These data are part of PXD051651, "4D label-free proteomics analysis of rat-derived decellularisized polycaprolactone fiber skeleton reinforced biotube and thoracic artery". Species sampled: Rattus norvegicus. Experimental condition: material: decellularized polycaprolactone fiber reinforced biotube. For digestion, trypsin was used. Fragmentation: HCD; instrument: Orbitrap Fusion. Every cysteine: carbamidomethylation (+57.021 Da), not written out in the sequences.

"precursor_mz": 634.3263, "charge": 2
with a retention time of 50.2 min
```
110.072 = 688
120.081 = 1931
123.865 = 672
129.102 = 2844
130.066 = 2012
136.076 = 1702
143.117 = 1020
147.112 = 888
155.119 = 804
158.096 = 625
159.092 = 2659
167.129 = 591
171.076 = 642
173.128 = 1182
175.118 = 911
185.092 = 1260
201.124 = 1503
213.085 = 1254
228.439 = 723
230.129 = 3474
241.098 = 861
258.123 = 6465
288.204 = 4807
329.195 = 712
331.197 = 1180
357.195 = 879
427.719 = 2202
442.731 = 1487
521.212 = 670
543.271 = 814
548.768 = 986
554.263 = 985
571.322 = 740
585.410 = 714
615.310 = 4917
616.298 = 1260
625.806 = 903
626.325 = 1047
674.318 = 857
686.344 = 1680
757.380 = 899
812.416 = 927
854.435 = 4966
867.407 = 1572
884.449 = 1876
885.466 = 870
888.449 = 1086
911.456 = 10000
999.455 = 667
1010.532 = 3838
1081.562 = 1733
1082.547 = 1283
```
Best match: WAVGPAAPDDIR
Match confidence: 99%
Mods: none
Formula: C57H86N16O17
Calculated mass: 1266.6357 Da
Error: +1.9 ppm
Intensity explained: 59%
Cleavages seen: 9 of 11
Measured neutral mass: 1266.638 Da
Cleavage: one end was not made by the enzyme
Residues the ladder does not order: P8-D10
Fragment matches:
```
110.072 = 688 = ?
120.081 = 1931 = ?
123.865 = 672 = ?
129.102 = 2844 = ?
130.066 = 2012 = ?
136.076 = 1702 = ?
143.117 = 1020 = ?
147.112 = 888 = ?
155.119 = 804 = ?
158.096 = 625 = ?
159.092 = 2659 = Imm-W
167.129 = 591 = ?
171.076 = 642 = ?
173.128 = 1182 = ?
175.118 = 911 = y1
185.092 = 1260 = internal-PD-28
201.124 = 1503 = ?
213.085 = 1254 = internal-PD
228.439 = 723 = ?
230.129 = 3474 = a2
241.098 = 861 = ?
258.123 = 6465 = b2
288.204 = 4807 = y2
329.195 = 712 = a3
331.197 = 1180 = ?
357.195 = 879 = b3
427.719 = 2202 = y8^2
442.731 = 1487 = ?
521.212 = 670 = ?
543.271 = 814 = ?
548.768 = 986 = ?
554.263 = 985 = ?
571.322 = 740 = ?
585.410 = 714 = ?
615.310 = 4917 = y5
616.298 = 1260 = ?
625.806 = 903 = precursor-17^2
626.325 = 1047 = ?
674.318 = 857 = ?
686.344 = 1680 = y6
757.380 = 899 = y7
812.416 = 927 = ?
854.435 = 4966 = y8
867.407 = 1572 = ?
884.449 = 1876 = ?
885.466 = 870 = ?
888.449 = 1086 = ?
911.456 = 10000 = y9
999.455 = 667 = ?
1010.532 = 3838 = y10
1081.562 = 1733 = y11
1082.547 = 1283 = ?
```